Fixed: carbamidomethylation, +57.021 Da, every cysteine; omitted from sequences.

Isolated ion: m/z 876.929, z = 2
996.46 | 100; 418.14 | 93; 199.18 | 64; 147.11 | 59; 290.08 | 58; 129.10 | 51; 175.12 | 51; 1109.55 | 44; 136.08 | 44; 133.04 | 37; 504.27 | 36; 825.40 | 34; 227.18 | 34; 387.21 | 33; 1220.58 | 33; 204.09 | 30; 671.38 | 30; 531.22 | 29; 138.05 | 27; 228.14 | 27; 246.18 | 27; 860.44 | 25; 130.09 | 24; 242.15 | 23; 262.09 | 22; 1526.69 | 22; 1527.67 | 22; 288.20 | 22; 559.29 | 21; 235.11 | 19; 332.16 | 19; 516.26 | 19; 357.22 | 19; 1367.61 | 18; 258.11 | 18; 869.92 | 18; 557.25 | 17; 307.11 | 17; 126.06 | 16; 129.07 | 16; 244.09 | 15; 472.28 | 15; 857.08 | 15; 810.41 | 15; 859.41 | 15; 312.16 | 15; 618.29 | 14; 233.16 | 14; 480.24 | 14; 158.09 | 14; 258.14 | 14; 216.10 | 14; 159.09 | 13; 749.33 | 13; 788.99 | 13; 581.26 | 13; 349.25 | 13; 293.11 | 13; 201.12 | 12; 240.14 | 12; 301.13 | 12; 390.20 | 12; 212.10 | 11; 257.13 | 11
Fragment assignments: y1-H2O 129.10, y1-NH3 130.09, immonium C(cam) 133.04, immonium Y 136.08, y1 147.11, a2 199.18, b2 227.18, y2 246.18, y3-H2O 357.22, b3 387.21, internal CEQ 418.14, y4 504.27, b4 516.26, internal ICEQ 531.22, y7 825.40, y9 996.46, y10 1109.55, y11-NH3 1220.58, y13 1526.69
Candidates:
#1 LICEQIGNGTYEEVK (confidence 99%)
PTMs: only the fixed ones
Monoisotopic mass: 1751.8400 Da
Backbone bonds with an ion: 9 of 14
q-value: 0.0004
Neutral mass: 1751.843 Da

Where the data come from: Apparently 1 µg total protein injected on a Q Exactive with a 12 cm column at room temperature; acetic acid may have been used in extraction. Protease used: trypsin. Dissociation method: HCD.